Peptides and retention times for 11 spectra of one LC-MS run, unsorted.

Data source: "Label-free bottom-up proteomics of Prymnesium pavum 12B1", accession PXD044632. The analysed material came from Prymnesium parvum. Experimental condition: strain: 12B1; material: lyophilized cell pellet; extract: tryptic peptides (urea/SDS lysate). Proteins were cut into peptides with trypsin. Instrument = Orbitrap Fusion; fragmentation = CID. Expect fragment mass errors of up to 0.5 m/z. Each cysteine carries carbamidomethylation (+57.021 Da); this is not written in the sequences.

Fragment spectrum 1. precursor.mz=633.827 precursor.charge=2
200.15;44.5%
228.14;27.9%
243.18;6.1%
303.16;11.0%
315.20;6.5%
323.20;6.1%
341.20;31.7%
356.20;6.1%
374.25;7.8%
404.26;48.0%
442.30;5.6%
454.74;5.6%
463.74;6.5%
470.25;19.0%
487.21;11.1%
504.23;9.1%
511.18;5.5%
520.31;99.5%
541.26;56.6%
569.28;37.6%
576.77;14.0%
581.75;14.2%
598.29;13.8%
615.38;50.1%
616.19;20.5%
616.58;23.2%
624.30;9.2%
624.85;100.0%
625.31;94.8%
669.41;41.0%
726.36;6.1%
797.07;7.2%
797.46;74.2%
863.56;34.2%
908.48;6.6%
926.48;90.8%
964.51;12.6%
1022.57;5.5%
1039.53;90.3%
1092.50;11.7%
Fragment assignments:
y2 303.16
y3 404.26
y4 541.26
y5 669.41
y6 797.46
y7 926.48
y7²⁺ 463.74
y8 1039.53
y8²⁺ 520.31
y9²⁺ 576.77
b2 228.14
b3 341.20
b4 470.25
b5 598.29
b6 726.36
b7 863.56
b8 964.51
b9 1092.50
y7-H2O 908.48
y7-H2O²⁺ 454.74
y8-NH3 1022.57
y8-H2O²⁺ 511.18
b3-H2O 323.20
a2 200.15
a4 442.30
prec-H2O²⁺ 624.85
Proposed peptides: {"NILEQQHTQR": "secure, 99%"}
Recorded at 22.6 min

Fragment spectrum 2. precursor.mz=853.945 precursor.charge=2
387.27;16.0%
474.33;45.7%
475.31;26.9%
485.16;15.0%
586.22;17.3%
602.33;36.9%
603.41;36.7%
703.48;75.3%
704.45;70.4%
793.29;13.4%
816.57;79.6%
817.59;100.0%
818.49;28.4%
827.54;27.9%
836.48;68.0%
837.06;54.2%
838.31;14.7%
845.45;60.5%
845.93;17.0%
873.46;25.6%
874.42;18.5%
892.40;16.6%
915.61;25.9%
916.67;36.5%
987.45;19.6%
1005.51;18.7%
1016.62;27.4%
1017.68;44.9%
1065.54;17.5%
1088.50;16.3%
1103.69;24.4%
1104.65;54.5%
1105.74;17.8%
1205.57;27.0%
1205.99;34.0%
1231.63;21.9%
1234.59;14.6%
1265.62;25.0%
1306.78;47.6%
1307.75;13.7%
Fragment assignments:
y3 387.27
y4 474.33
y5 602.33
y6 703.48
y7 816.57
y8 915.61
y9 1016.62
y10 1103.69
b6-H2O 485.16
b7-H2O 586.22
b10-H2O 873.46
prec-NH3²⁺ 845.93
b10-H2O+i 874.42
Proposed peptides: {"AGDGTTTSTVLTQSLVR": "secure, 99%"}
Recorded at 76.3 min

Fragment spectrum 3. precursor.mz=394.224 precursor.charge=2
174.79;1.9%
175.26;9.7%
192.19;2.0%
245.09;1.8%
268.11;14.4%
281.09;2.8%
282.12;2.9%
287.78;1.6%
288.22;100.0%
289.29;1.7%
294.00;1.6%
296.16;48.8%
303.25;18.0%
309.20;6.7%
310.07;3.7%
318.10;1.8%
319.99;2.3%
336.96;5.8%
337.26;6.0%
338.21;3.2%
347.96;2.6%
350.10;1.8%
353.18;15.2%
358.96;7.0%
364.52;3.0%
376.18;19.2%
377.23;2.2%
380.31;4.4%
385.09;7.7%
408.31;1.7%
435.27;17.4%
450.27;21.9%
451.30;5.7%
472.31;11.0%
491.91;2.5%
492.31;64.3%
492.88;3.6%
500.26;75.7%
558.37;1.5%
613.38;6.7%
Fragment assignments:
y1 175.26
y2 288.22
y3 435.27
y4 492.31
y5²⁺ 303.25
b3 296.16
b4 353.18
b5 500.26
b6 613.38
a3 268.11
a5 472.31
Proposed peptides: {"[Gln->pyro-Glu]-QAIGFLR": "probable, 95%"}
Recorded at 93.8 min

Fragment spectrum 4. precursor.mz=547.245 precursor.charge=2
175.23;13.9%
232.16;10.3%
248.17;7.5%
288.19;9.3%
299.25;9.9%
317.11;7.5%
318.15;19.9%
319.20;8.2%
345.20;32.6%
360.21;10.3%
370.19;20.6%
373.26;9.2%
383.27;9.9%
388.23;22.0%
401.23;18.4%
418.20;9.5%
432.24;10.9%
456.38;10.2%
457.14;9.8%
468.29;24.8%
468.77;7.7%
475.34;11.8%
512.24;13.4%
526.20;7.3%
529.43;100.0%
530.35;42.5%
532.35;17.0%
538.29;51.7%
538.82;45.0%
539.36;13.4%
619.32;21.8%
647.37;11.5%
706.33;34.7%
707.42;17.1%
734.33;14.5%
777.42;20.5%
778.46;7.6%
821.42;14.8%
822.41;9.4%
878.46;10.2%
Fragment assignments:
y1 175.23
y2 232.16
y4 418.20
y6 647.37
y7 734.33
y8 821.42
y9²⁺ 468.29
b4 360.21
y4-NH3 401.23
prec-H2O²⁺ 538.29
y8+i 822.41
Proposed peptides: {"SANSSNDSVGR": "secure, 99%"}
Recorded at 2.1 min

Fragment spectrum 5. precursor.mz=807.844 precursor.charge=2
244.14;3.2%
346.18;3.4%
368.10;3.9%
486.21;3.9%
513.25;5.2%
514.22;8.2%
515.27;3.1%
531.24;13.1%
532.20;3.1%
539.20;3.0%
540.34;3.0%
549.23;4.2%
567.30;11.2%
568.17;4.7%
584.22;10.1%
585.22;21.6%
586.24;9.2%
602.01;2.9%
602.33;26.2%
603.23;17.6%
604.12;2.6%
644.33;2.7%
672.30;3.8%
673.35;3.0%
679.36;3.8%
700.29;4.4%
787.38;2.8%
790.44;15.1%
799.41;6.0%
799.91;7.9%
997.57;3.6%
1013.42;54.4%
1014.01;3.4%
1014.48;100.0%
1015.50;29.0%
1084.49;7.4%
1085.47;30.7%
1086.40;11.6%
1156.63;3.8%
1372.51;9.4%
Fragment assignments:
y2 244.14
y5 486.21
y7 672.30
y8 787.38
y10 1013.42
y11 1084.49
b3 346.18
b5 531.24
b6 602.33
b5-H2O 513.25
b5-NH3 514.22
b6-H2O 584.22
b6-NH3 585.22
b5-NH3+i 515.27
b5+i 532.20
b6-NH3+i 586.24
Proposed peptides: {"SEENAAPEDGENGAPK": "secure, 99%"}
Recorded at 23.2 min

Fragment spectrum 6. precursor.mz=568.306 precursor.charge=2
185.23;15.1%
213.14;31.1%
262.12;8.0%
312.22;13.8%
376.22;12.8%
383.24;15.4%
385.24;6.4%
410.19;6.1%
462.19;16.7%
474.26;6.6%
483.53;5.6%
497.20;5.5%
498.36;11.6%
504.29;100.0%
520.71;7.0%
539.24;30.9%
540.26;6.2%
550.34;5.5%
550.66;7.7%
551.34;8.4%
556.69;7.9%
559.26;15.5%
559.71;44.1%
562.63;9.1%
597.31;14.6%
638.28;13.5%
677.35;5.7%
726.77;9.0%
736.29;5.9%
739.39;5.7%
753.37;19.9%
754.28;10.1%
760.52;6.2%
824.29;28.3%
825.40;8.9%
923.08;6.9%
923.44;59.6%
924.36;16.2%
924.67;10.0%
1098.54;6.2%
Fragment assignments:
y2 262.12
y3 376.22
y4 539.24
y5 638.28
y6 753.37
y7 824.29
y8 923.44
y8²⁺ 462.19
b2 213.14
b3 312.22
b4 383.24
b5 498.36
b6 597.31
b7 760.52
y6-NH3 736.29
a2 185.23
prec-H2O²⁺ 559.71
y4+i 540.26
y6+i 754.28
y7+i 825.40
y8+i 924.36
Proposed peptides: {"LVVADVYNSR": "secure, 99%"}
Recorded at 63.2 min

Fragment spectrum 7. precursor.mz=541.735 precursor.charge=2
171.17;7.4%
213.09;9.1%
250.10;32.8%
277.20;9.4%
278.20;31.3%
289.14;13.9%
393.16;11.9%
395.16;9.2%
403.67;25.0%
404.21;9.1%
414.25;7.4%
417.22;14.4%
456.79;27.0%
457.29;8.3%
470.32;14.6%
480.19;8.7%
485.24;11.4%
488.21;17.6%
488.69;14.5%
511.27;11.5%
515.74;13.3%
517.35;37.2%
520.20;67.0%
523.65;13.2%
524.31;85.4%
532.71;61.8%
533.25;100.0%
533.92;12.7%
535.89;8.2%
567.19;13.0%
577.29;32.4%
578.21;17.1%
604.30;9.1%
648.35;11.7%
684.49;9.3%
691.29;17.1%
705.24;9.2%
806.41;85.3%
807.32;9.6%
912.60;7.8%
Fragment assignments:
y2 289.14
y3 417.22
y4 577.29
y5 705.24
y6 806.41
y6²⁺ 403.67
b2 277.20
b4-H2O 488.21
b5-H2O 648.35
prec-H2O²⁺ 532.71
y6+i 807.32
Proposed peptides: {"EFTQCQNR": "secure, 99%"}
Recorded at 15.8 min

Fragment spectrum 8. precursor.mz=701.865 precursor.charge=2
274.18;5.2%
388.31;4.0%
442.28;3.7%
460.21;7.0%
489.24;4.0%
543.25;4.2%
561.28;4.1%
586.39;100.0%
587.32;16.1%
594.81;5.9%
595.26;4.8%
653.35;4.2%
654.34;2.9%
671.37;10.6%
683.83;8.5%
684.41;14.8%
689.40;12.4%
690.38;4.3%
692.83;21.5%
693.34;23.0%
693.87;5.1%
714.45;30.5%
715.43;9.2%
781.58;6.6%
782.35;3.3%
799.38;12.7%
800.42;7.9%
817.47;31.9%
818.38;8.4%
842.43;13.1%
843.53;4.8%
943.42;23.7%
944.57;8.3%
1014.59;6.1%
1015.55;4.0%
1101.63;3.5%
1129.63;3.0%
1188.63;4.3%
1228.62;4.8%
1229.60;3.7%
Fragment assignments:
y3 388.31
y4 489.24
y5 586.39
y6 714.45
y7 842.43
y8 943.42
y9 1014.59
y11 1188.63
y11²⁺ 594.81
b5 460.21
b6 561.28
b7 689.40
b8 817.47
b10 1015.55
b11 1129.63
b12 1228.62
b5-H2O 442.28
b6-H2O 543.25
b7-H2O 671.37
b8-H2O 799.38
prec-H2O²⁺ 692.83
y5+i 587.32
b7+i 690.38
y6+i 715.43
b8+i 818.38
y7+i 843.53
y8+i 944.57
b12+i 1229.60
Proposed peptides: {"LTSSATQQPTNVR": "secure, 99%"}
Recorded at 26.4 min

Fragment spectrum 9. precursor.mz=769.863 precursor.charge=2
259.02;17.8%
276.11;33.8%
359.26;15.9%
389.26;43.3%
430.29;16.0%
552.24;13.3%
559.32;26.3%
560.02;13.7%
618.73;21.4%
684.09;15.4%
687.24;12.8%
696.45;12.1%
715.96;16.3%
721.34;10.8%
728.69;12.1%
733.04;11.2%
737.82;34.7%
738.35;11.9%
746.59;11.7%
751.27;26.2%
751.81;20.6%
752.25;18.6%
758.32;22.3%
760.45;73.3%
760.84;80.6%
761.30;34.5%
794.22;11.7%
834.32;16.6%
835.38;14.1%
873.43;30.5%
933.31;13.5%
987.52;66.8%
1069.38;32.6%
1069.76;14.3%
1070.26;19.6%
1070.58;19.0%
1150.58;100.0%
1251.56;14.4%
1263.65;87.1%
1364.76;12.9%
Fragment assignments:
y3 359.26
y4 430.29
y5 559.32
y7 758.32
y8 873.43
y9 987.52
y10 1150.58
y11 1263.65
y12²⁺ 696.45
b2 276.11
b3 389.26
b4 552.24
b11 1251.56
b12 1364.76
b2-NH3 259.02
b7-H2O 834.32
prec-H2O²⁺ 760.84
Proposed peptides: {"M[Oxidation]QLYNDAQEAALR": "secure, 99%"}
Recorded at 62.0 min

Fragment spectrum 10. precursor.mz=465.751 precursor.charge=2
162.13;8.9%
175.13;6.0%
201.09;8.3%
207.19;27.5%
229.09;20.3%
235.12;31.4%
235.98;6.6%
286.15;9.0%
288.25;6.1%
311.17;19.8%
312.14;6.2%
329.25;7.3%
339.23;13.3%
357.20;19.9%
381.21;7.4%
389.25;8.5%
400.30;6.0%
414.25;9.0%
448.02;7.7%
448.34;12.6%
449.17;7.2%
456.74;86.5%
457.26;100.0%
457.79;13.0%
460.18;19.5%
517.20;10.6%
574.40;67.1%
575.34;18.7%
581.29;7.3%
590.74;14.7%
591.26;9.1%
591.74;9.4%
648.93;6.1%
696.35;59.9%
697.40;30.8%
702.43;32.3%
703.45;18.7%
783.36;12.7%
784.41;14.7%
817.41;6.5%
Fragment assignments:
y1 175.13
y2 288.25
y3 389.25
y4 460.18
y5 517.20
y6 574.40
y8 702.43
y9 817.41
b2 229.09
b3 286.15
b4 357.20
b5 414.25
y9-H2O²⁺ 400.30
b4-H2O 339.23
a2 201.09
a4 329.25
prec-H2O²⁺ 456.74
y6+i 575.34
y8+i 703.45
Proposed peptides: {"LDGAGGATLR": "secure, 99%"}
Recorded at 30.6 min

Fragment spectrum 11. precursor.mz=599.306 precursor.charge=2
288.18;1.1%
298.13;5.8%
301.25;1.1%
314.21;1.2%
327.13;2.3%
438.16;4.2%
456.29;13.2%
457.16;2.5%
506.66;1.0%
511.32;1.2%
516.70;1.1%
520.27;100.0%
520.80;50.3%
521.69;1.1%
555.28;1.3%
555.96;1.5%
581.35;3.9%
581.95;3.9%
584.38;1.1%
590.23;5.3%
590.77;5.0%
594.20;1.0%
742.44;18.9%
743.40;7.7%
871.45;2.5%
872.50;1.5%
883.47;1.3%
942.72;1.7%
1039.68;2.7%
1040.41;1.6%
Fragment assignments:
y6 742.44
y7 871.45
y9 1039.68
y9²⁺ 520.27
b4 327.13
b5 456.29
b5-H2O 438.16
prec-H2O²⁺ 590.23
b5+i 457.16
y6+i 743.40
y7+i 872.50
Proposed peptides: {"SAPAEPEEVLR": "secure, 99%"}
Recorded at 51.0 min